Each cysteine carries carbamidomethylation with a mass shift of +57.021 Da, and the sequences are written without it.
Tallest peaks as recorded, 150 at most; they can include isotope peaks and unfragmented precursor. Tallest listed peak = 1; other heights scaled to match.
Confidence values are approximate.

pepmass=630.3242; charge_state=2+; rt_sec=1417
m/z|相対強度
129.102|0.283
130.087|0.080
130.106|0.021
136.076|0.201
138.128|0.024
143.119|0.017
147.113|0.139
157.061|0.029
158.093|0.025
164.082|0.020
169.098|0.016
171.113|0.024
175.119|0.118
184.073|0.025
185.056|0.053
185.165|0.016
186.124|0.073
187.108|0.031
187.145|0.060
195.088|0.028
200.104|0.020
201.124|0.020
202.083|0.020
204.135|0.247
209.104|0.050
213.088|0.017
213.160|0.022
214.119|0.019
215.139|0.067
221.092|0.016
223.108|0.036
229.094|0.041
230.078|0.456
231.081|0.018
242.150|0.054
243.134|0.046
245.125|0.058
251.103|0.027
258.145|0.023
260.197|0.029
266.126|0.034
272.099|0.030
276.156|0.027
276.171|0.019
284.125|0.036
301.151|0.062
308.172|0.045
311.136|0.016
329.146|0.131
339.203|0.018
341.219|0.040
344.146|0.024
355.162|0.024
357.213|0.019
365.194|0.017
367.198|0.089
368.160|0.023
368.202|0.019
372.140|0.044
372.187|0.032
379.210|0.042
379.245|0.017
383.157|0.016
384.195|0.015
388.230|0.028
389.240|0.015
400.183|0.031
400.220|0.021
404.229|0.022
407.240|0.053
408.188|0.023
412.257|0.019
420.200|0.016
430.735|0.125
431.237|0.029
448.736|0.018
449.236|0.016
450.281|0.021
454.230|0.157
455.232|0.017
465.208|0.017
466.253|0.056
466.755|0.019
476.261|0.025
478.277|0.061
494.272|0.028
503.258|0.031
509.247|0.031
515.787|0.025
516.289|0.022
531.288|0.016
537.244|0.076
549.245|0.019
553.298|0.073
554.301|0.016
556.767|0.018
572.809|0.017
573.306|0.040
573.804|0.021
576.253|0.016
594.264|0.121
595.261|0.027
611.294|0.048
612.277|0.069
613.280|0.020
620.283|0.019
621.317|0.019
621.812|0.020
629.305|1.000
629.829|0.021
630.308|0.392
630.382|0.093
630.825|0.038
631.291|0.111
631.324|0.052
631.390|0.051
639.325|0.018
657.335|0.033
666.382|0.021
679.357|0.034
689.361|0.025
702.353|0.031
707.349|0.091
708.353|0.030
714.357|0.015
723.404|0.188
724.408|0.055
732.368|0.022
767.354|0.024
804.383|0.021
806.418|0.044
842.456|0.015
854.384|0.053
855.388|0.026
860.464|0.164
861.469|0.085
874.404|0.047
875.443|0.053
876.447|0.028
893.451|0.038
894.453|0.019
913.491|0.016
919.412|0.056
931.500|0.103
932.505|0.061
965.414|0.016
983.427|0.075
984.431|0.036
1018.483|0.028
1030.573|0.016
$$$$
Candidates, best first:
1) NN(deam)VAHGIVSYGK (0.55)
2) N(deam)NVAHGIVSYGK (0.45)
Source protein: Cathepsin G (CTSG, P08311) | Location: 208-219 | Precursor neutral mass: 1258.634 Da
Peak labels (best match): 147.113 -> y1, 204.135 -> y2, 367.198 -> y3, 454.230 -> y4, 553.298 -> y5, 666.382 -> y6, 723.404 -> y7, 860.464 -> y8, 430.735 -> y8²⁺, 931.500 -> y9, 466.253 -> y9²⁺, 1030.573 -> y10, 515.787 -> y10²⁺, 573.306 -> y11²⁺, 230.078 -> b2, 329.146 -> b3, 400.183 -> b4, 537.244 -> b5, 594.264 -> b6, 707.349 -> b7, 806.418 -> b8, 893.451 -> b9, 129.102 -> y1-H2O, 130.087 -> y1-NH3, 186.124 -> y2-H2O, 187.108 -> y2-NH3, 842.456 -> y8-H2O, 913.491 -> y9-H2O, 311.136 -> b3-H2O, 383.157 -> b4-NH3, 576.253 -> b6-H2O, 875.443 -> b9-H2O, 202.083 -> a2, 301.151 -> a3, 372.187 -> a4, 509.247 -> a5, 679.357 -> a7, 621.317 -> p-H2O²⁺, 621.812 -> p-NH3²⁺, 143.119 -> internal VA-CO, 171.113 -> internal VA, 185.165 -> internal IV-CO, 195.088 -> internal HG, 209.104 -> internal AH, 213.160 -> internal IV, 221.092 -> internal YG, 223.108 -> internal SY-CO, 251.103 -> internal SY, 266.126 -> internal AHG, 308.172 -> internal VAH, 357.213 -> internal GIVS, 365.194 -> internal VAHG, 379.210 -> internal AHGI, 407.240 -> internal HGIV, 136.076 -> immonium Y, 130.106 -> y1-H2O isotope, 231.081 -> b2 isotope, 368.202 -> y3 isotope, 431.237 -> y8²⁺ isotope, 455.232 -> y4 isotope, 466.755 -> y9²⁺ isotope, 516.289 -> y10²⁺ isotope, 554.301 -> y5 isotope, 573.804 -> y11²⁺ isotope, 708.353 -> b7 isotope, 724.408 -> y7 isotope, 861.469 -> y8 isotope, 876.447 -> b9-H2O isotope, 894.453 -> b9 isotope, 932.505 -> y9 isotope

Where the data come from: Derived from Homo sapiens. Sample details: clinical group: histologically normal; time: adult; material: monocytes; extract: basic reversed-phase peptide fractionation; method: basic reversed-phase fractionation, LTQ Orbitrap Elite; fraction: 06. Fragmentation was done with HCD.